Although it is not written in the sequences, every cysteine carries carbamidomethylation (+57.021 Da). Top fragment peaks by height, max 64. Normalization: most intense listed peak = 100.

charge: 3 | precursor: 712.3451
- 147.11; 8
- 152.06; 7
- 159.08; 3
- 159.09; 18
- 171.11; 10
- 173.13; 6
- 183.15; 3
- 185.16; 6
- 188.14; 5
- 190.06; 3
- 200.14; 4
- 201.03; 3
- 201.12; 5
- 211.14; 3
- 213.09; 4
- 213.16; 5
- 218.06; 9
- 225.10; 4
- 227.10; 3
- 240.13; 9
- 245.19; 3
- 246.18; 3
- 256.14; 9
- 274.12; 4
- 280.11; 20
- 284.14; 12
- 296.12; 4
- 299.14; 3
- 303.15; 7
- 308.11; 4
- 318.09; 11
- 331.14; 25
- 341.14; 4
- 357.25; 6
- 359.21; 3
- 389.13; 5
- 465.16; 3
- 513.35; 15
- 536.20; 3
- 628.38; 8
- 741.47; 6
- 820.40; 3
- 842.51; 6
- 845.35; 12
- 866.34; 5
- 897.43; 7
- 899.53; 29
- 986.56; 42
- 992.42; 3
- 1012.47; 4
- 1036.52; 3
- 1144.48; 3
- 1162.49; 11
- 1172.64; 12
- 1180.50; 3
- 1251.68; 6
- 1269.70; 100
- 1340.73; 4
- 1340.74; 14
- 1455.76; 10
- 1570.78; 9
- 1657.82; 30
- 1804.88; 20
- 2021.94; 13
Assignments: 1269.70 is y11 | 986.56 is y9 | 1657.82 is y15 | 899.53 is y8 | 331.14 is b3 | 280.11 is internal CF-CO | 1804.88 is y16 | 159.09 is Imm-W | 513.35 is y4 | 1340.74 is y12 | 2021.94 is y18 | 284.14 is internal PW | 1172.64 is y10 | 318.09 is internal SDD | 171.11 is b2 | 1455.76 is y13 | 218.06 is internal GC | 256.14 is internal PW-CO | 1570.78 is y14 | 147.11 is y1 | 628.38 is y5 | 303.15 is a3 | 842.51 is y7 | 357.25 is y3 | 1251.68 is y11-H2O | 741.47 is y6 | 389.13 is internal SDDA | 866.34 is b8 | 274.12 is internal WS | 308.11 is internal CF | 820.40 is y15-H2O++ | 159.08 is internal GT | 190.06 is internal GC-CO | 211.14 is internal PL | 465.16 is internal FSDD | 183.15 is internal PL-CO
Putative IDs:
1. LGCFSDDAPWSGTLDRPLK - 0.99
Modified residues: only the fixed ones | Molecular formula: C94H143N25O30S | Calculated mass: 2134.0153 Da | Explained intensity: 78% | Bond coverage: 17 of 18 | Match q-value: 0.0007 | Precursor neutral mass: 2134.013 Da | Stretches of unproven order: P17-L18

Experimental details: The sample material stems from Mus musculus. Sample conditions: strain: NOD; material: pancreatic islets. Digested with trypsin. The instrument in this experiment was timsTOF. Fragment peaks have been charge-reduced to 1+ wherever their charge could be determined.